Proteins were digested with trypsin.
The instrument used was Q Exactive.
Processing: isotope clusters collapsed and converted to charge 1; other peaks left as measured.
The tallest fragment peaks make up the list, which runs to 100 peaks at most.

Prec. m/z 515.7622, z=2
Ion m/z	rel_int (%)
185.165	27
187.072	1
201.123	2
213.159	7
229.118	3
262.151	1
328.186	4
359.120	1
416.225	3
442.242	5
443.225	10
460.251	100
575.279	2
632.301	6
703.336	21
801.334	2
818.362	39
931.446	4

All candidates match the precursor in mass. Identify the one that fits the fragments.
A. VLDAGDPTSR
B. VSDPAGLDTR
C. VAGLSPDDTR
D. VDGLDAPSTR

A fits best. Looking at matched b and y ions, we get 9 for A, 1 for B, 1 for C and 2 for D.

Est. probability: 99%
Explained peaks: a2 (185.165), DA internal (187.072), LD-28 internal (201.123), b2 (213.159), LD internal (229.118), y2 (262.151), b3 (328.186), DAGD internal (359.120), y4-18 (442.242), y4-17 (443.225), y4 (460.251), y5 (575.279), y6 (632.301), y7 (703.336), y8-17 (801.334), y8 (818.362), y9 (931.446)